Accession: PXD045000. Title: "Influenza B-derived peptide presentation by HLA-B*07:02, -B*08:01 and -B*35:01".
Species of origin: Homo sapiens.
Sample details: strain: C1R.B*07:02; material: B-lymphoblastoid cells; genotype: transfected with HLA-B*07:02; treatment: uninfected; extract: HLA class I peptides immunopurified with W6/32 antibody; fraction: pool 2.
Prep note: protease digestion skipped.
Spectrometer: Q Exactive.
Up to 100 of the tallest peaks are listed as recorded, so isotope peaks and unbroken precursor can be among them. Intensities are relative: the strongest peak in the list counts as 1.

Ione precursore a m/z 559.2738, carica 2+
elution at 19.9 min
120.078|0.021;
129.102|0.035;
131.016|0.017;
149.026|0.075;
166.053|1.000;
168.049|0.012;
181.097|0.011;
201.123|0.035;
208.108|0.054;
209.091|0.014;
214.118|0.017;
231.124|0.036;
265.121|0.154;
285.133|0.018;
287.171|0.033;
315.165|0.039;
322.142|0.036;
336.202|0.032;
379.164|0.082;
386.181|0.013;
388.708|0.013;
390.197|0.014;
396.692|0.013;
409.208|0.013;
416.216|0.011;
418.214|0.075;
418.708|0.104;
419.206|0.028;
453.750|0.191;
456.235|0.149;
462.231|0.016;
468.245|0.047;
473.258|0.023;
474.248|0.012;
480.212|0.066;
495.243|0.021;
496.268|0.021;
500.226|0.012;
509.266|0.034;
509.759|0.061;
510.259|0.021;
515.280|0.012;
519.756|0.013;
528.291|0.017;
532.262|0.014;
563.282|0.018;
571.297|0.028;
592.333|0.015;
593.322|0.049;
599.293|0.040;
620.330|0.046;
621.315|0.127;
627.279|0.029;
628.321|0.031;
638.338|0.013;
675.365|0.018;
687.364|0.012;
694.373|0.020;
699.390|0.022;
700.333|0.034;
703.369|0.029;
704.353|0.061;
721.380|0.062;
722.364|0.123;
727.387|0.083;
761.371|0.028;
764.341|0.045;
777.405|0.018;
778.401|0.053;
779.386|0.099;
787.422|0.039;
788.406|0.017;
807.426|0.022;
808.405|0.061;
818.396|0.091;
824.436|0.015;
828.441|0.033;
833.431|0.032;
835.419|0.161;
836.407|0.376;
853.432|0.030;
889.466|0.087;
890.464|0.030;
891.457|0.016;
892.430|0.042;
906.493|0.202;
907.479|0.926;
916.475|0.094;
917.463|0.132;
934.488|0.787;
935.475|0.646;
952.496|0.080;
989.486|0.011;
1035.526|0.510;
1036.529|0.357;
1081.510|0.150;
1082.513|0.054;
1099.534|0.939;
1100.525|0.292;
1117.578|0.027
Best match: QPKHFTGGVM(ox) - 99%
Modified residues: oxidation on M10 | Calculated mass: 1116.5386 Da | Mass error: -5.0 ppm | Intensity explained: 46% | Bonds covered: 9 of 9 | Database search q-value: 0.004 | Protein: Lymphoid-specific helicase (HELLS, Q9NRZ9) | Location: 214-223 | Taxon: Homo sapiens | Observed mass: 1116.533 Da | Stretches of unproven order: none
Identified fragments:
y1 166.053
y2-CH4SO 201.123
b2-H2O 208.108
b2-NH3 209.091
internal-GGV 214.118
y2 265.121
internal-HF 285.133
y4-CH4SO 315.165
y3 322.142
b3-H2O 336.202
y4 379.164
internal-HFT 386.181
b7-NH3++ 390.197
y5-CH4SO 416.216
b8-H2O++ 418.214
b8-NH3++ 418.708
b8-NH3++ 13C 419.206
b4-H2O 473.258
b4-NH3 474.248
y5 480.212
y9++ 495.243
y6-CH4SO 563.282
b5-H2O 620.330
b5-NH3 621.315
y6 627.279
b5 638.338
b6-H2O 721.380
b6-NH3 722.364
y7 764.341
b7-H2O 778.401
b7-NH3 779.386
b8-H2O 835.419
b8-NH3 836.407
b8 853.432
y8 892.430
b9-H2O 934.488
b9-NH3 935.475
b9 952.496
y9 989.486